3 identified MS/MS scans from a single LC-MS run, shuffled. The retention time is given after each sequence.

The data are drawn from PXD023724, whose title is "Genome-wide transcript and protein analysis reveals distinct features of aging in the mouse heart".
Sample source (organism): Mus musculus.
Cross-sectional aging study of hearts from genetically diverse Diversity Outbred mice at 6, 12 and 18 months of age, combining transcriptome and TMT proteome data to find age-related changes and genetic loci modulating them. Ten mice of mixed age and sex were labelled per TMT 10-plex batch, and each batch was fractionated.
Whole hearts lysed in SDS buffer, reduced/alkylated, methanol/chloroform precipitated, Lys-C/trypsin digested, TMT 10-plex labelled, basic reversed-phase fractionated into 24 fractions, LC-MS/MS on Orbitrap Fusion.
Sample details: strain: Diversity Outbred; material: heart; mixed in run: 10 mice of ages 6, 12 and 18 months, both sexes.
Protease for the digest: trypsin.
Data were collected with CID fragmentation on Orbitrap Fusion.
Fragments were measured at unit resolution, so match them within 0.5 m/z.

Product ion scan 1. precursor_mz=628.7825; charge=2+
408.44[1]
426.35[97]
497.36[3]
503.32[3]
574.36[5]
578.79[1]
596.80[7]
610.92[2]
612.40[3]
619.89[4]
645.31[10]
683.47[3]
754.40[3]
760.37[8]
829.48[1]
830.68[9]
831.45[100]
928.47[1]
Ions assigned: 426.35: y4 | 497.36: y5 | 503.32: b4 | 574.36: b5 | 612.40: y6 | 619.89: prec-H2O²⁺ | 645.31: b6 | 683.47: y7 | 754.40: y8 | 760.37: b7 | 831.45: b8 | 928.47: b9
Peptide call: [Acetyl]-MEAEAADAPPGR 99%
RT (min): 29.1

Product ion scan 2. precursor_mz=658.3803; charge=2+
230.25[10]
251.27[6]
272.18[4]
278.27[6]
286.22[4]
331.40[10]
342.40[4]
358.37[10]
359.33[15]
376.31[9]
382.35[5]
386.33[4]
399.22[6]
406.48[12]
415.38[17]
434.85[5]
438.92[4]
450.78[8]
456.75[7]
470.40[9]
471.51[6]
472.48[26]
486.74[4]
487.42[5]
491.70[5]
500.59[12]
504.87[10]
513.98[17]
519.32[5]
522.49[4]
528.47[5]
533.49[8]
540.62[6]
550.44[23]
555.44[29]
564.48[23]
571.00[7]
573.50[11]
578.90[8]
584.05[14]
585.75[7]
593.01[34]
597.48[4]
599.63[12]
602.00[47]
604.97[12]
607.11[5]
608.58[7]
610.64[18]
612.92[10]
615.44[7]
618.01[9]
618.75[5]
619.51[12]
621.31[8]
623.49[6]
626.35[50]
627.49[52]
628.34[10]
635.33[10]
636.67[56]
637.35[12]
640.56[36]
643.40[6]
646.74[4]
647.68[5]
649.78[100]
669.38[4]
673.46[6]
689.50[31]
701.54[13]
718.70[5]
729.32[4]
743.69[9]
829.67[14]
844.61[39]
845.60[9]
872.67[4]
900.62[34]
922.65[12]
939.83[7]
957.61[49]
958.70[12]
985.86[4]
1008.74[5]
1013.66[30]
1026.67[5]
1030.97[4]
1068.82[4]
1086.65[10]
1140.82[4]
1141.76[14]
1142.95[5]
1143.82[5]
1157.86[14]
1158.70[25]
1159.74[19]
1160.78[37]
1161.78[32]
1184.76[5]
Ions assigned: 286.22: y2-NH3 | 331.40: a1 | 359.33: b1 | 470.40: y4-NH3 or y8-H2O²⁺ | 472.48: b2 | 487.42: y4 | 555.44: b3-H2O | 573.50: b3 | 597.48: y5-H2O | 615.44: y5 | 649.78: prec-H2O²⁺ | 701.54: b4 | 829.67: b5 | 844.61: y7 | 845.60: y7 isotope | 900.62: b6 | 957.61: y8 | 958.70: y8 isotope | 1013.66: b7 | 1141.76: b8 | 1142.95: b8 isotope
Peptide call: [TMT6plex]-ELTQQALQR 99%
RT (min): 34.5

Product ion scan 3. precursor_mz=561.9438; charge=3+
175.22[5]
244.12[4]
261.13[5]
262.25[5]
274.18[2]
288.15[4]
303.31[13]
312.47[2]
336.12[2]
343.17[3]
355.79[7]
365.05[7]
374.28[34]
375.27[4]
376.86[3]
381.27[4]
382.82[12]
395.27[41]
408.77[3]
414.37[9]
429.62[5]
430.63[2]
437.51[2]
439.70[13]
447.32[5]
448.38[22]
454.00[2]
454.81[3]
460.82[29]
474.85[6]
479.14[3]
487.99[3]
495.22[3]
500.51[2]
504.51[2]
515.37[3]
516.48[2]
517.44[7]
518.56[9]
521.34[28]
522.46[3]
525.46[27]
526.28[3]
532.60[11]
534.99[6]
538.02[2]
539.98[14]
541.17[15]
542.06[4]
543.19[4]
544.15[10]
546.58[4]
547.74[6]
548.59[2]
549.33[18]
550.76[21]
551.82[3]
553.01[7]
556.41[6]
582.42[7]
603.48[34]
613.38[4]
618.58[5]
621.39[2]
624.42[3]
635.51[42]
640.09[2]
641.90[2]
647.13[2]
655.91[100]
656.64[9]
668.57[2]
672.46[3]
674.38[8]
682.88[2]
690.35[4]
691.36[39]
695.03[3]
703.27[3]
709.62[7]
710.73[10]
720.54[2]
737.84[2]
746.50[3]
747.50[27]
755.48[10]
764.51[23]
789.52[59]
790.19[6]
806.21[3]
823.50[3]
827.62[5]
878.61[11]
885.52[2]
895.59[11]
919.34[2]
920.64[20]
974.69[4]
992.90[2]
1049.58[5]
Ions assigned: 175.22: y1 | 303.31: y2 | 374.28: y3 | 375.27: y3 isotope | 382.82: y6²⁺ | 395.27: b4²⁺ | 448.38: y7²⁺ | 460.82: b5²⁺ | 521.34: y4 | 522.46: y4 isotope | 525.46: b6²⁺ | 532.60: y8-H2O²⁺ | 541.17: y8²⁺ | 603.48: b3 | 635.51: y5 | 655.91: b8²⁺ | 691.36: b9²⁺ | 755.48: b10²⁺ | 764.51: y6 | 789.52: b4 | 895.59: y7 | 920.64: b5 | 1049.58: b6
Peptide call: [TMT6plex]-MEIWMENFAQR 99%
RT (min): 133.6